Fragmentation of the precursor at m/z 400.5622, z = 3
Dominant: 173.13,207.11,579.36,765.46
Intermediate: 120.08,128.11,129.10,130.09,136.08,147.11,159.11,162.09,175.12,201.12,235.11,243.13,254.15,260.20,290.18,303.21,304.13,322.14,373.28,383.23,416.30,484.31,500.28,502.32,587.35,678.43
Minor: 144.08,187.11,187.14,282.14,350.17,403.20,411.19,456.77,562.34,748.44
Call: TVSFSVYLKR (0.99)
Modifications: none
Calculated mass: 1198.6710 Da
Share of listed intensity explained: 78%
Bond coverage: 8 of 9
Order not fixed by the main ion series: T1-V2
Assignments:
m/z 175.12: y_1
m/z 303.21: y_2
m/z 416.30: y_3
m/z 579.36: y_4
m/z 290.18: y_4 2+
m/z 678.43: y_5
m/z 765.46: y_6
m/z 383.23: y_6 2+
m/z 456.77: y_7 2+
m/z 500.28: y_8 2+
m/z 201.12: b_2
m/z 562.34: y_4-NH3
m/z 748.44: y_6-NH3
m/z 173.13: a_2
m/z 159.11: int VS-CO
m/z 187.11: int VS
m/z 207.11: int SF-CO
m/z 235.11: int SF
m/z 304.13: int SFS-H2O
m/z 322.14: int SFS
m/z 350.17: int SVY
m/z 120.08: immonium F
m/z 136.08: immonium Y

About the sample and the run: This sample is of Homo sapiens origin. The proteins were cleaved with trypsin. Fragmentation was carried out by HCD.